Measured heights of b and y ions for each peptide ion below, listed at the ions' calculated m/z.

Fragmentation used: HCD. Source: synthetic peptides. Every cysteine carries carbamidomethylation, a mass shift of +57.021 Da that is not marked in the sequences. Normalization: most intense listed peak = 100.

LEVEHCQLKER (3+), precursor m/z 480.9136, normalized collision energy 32
(175.12;16) y1
(243.13;37) b2
(304.16;9) y2
(342.20;2) b3
(417.22;9) y6(2+)
(432.26;15) y3
(485.75;100) y7(2+)
(545.34;12) y4
(550.27;34) y8(2+)
(599.80;88) y9(2+)
(664.32;56) y10(2+)
(673.40;17) y5
(833.43;40) y6
(896.39;2) b7
(970.49;12) y7
(1099.53;4) y8

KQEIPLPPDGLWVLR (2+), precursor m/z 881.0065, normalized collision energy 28
(175.12;3) y1
(257.16;5) b2
(386.20;7) b3
(499.29;46) b4
(526.80;7) y9(2+)
(596.34;4) b5
(631.87;1) y11(2+)
(709.42;25) b6
(743.46;16) y6
(955.54;3) y8
(1018.56;6) b9
(1052.59;42) y9
(1165.67;3) y10
(1262.73;100) y11
(1375.81;6) y12
(1504.85;8) y13

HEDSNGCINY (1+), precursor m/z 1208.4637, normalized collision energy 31
(267.11;76) b2
(296.12;4) y2
(382.14;51) b3
(409.21;3) y3
(469.17;27) b4
(583.21;37) b5
(640.23;58) b6
(800.26;100) b7
(827.34;2) y7
(913.35;55) b8
(1027.39;44) b9

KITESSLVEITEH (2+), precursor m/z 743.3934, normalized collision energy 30
(156.08;100) y1
(242.19;13) b2
(285.12;13) y2
(343.23;6) b3
(386.17;26) y3
(472.28;2) b4
(494.27;4) b9(2+)
(499.25;19) y4
(559.31;2) b5
(628.29;17) y5
(646.34;4) b6
(665.86;4) b12(2+)
(679.35;9) y12(2+)
(727.36;11) y6
(759.42;9) b7
(840.45;9) y7
(858.49;13) b8
(927.48;11) y8
(987.54;13) b9
(1014.51;13) y9
(1100.62;9) b10
(1143.55;9) y10
(1201.67;4) b11
(1244.60;30) y11
(1330.71;11) b12
(1357.68;9) y12